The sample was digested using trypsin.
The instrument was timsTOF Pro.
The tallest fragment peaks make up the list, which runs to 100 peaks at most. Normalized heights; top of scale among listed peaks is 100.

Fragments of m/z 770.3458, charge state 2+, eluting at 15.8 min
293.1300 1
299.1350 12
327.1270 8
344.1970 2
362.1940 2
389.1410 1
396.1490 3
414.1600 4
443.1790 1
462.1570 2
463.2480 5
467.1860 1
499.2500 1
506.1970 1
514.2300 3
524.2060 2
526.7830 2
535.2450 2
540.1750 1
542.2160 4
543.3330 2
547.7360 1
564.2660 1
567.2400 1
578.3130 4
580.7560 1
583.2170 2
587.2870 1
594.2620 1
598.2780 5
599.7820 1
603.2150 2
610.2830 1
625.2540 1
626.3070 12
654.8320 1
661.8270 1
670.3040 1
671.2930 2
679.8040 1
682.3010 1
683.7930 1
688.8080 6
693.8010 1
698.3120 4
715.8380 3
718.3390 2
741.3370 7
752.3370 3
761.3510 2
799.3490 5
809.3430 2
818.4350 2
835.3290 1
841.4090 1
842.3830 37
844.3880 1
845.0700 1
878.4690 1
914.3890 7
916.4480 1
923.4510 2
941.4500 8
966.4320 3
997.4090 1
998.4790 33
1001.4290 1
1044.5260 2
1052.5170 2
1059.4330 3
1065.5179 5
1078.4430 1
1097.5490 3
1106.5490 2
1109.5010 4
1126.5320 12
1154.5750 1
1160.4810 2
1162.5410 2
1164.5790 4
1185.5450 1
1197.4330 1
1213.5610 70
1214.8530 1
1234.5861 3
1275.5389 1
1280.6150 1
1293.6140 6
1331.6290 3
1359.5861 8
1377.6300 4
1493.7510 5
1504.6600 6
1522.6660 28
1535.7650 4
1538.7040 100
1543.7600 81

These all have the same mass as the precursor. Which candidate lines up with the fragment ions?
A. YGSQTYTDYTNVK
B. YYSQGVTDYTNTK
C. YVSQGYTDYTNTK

It's B: YYSQGVTDYTNTK.

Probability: 99%
Fragment ions:
- 299.1350: a2
- 327.1270: b2
- 344.1970: y3-H2O
- 362.1940: y3
- 396.1490: b3-H2O
- 414.1600: b3
- 463.2480: y4
- 514.2300: a4
- 524.2060: b4-H2O
- 542.2160: b4
- 598.2780: y11-H2O++
- 626.3070: y5
- 679.8040: y12-H2O++
- 688.8080: y12++
- 698.3120: b6
- 741.3370: y6
- 761.3510: precursor-H2O++
- 799.3490: b7
- 842.3830: y7
- 914.3890: b8
- 923.4510: y8-H2O
- 941.4500: y8
- 998.4790: y9
- 1059.4330: b9-H2O
- 1109.5010: y10-NH3
- 1126.5320: y10
- 1160.4810: b10-H2O
- 1213.5610: y11
- 1275.5389: b11-NH3
- 1359.5861: y12-NH3